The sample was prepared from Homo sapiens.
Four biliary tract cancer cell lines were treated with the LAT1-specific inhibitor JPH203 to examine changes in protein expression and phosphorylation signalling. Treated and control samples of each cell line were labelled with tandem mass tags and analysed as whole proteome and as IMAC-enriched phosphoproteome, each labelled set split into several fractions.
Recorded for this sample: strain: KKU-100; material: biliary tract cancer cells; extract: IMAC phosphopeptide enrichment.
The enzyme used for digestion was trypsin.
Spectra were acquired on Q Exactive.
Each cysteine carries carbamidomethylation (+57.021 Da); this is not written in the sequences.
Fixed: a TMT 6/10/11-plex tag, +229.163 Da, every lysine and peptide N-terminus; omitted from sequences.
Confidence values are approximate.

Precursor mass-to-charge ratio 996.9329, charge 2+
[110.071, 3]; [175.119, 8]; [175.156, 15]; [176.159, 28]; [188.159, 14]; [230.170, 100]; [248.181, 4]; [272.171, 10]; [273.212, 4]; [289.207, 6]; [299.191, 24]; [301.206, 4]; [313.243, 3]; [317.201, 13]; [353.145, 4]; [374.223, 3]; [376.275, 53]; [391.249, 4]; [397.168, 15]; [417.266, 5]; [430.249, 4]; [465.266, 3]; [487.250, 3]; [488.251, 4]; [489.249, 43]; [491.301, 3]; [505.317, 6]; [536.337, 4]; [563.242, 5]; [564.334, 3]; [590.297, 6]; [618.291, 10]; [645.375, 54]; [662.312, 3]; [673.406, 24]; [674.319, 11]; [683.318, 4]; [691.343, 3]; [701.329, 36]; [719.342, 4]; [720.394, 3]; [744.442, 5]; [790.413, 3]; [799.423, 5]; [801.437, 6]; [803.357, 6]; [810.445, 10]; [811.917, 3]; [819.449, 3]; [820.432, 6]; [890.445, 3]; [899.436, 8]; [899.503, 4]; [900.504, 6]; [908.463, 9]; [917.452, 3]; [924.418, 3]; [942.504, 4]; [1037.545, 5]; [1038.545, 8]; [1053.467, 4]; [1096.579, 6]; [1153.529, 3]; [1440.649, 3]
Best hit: SGDET[+79.9663]PGS[+79.9663]EVPGDK (confident)
PTMs: phosphorylation on T5 and phosphorylation on S8
Chemical formula: C71[13C]8H129N17[15N]2O36P2
Matched intensity: 51%
Protein: Heterogeneous nuclear ribonucleoprotein U-like protein 2 (HNRNPUL2, Q1KMD3)
Assigned peaks: 230.170 (intact tag), 289.207 (a1), 317.201 (b1), 374.223 (b2), 376.275 (y1), 489.249 (b3), 491.301 (y2), 590.297 (a4), 618.291 (b4), 645.375 (y4), 701.329 (b5-H3PO4), 744.442 (y5), 942.504 (y7-H3PO4), 1096.579 (y9-H3PO4)